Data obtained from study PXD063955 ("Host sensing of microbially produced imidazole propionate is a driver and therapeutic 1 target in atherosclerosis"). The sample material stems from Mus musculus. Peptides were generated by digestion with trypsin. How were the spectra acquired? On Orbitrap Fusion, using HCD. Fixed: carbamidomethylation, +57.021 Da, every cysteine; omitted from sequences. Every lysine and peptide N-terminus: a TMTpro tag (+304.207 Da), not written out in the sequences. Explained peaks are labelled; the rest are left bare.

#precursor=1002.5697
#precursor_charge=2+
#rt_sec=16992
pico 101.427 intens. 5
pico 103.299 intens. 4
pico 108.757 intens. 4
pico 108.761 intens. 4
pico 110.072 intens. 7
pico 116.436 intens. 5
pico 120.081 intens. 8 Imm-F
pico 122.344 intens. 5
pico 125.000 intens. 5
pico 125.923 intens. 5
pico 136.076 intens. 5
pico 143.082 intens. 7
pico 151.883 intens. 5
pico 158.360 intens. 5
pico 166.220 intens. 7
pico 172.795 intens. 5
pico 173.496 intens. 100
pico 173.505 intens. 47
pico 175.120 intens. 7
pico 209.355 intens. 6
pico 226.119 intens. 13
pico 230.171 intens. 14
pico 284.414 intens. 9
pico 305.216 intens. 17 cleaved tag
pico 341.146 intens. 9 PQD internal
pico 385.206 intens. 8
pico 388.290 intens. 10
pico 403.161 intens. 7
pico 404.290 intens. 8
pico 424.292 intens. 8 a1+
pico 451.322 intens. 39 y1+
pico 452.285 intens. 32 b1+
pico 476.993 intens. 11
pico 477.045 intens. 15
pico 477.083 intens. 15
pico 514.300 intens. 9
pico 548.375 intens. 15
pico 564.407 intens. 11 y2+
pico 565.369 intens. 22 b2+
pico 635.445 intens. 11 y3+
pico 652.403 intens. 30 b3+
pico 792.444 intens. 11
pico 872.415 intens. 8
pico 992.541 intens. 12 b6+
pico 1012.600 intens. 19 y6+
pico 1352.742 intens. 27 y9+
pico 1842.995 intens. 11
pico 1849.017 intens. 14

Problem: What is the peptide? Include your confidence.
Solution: FLSPQDTFEALK (firm)